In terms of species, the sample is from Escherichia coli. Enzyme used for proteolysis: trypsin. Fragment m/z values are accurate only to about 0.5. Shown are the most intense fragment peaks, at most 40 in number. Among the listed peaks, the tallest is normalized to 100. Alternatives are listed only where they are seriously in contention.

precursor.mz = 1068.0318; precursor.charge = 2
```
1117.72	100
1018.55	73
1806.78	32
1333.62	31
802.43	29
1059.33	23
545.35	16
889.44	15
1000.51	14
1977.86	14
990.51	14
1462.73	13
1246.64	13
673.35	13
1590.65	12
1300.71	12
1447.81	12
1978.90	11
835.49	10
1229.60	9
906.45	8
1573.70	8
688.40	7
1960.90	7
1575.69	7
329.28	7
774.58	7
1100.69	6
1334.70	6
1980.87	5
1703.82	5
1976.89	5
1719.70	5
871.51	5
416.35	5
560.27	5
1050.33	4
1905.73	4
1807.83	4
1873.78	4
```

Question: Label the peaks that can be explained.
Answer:
* 560.27 = y5
* 688.40 = y6
* 835.49 = y7
* 906.45 = y8
* 1117.72 = y10
* 1246.64 = y11
* 1333.62 = y12
* 1462.73 = y13
* 1590.65 = y14
* 1719.70 = y15
* 1806.78 = y16
* 329.28 = b1
* 416.35 = b2
* 545.35 = b3
* 673.35 = b4
* 802.43 = b5
* 889.44 = b6
* 1018.55 = b7
* 1229.60 = b9
* 1300.71 = b10
* 1447.81 = b11
* 1575.69 = b12
* 1703.82 = b13
* 1873.78 = b15
* 1960.90 = b16
* 1100.69 = y10-17
* 1573.70 = y14-17
* 871.51 = b6-18
* 1000.51 = b7-18
* 774.58 = a5
* 990.51 = a7
* 1059.33 = precursor-18(2+)
* 1334.70 = y12 13C
* 1807.83 = y16 13C

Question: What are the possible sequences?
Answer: (tmt)-VSEQESEPNAFQQGISR [0.99]

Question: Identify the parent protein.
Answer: Magnesium-transporting ATPase, P-type 1 (mgtA, P0ABB9), residues 271 to 287.

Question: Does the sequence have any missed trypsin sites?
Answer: Missed cleavages: none.

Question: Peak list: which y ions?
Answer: y5, y6, y7, y8, y10, y11, y12, y13, y14, y15 and y16.

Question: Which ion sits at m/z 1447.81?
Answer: The ion observed at m/z 1447.81 is b11. It represents the first 11 residues (VSEQESEPNAF), charge 1+.